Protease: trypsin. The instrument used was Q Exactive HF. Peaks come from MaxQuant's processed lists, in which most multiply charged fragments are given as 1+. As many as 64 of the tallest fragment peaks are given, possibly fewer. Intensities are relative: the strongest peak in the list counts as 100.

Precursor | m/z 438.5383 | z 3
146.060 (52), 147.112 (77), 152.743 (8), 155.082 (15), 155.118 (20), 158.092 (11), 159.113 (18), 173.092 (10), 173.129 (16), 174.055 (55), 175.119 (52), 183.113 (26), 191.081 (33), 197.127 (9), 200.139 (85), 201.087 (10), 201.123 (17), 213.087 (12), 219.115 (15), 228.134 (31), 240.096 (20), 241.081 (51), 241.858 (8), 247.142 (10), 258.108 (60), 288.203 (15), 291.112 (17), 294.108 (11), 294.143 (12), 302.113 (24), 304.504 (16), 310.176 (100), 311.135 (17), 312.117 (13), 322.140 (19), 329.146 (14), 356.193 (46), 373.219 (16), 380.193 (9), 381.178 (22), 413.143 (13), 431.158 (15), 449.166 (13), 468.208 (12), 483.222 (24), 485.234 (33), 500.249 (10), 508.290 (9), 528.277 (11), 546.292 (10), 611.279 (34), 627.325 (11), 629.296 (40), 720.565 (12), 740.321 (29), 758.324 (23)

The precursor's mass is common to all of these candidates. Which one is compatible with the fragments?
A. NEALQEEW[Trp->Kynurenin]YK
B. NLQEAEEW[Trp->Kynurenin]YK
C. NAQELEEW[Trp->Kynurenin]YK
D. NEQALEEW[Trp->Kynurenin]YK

NLQEAEEW[Trp->Kynurenin]YK, listed as B.

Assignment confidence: 90%
Fragment matches: 310.176: y2, 200.139: a2, 147.112: y1, 356.193: b3, 629.296: y4, 611.279: y4-H2O, 485.234: b4, 228.134: b2, 740.321: y5-H2O, 483.222: y3-NH3, 311.135: internal-QEA-H2O, 431.158: internal-EEW[Trp->Kynurenin]-H2O, 329.146: internal-QEA, 449.166: internal-EEW[Trp->Kynurenin], 468.208: b4-NH3, 500.249: y3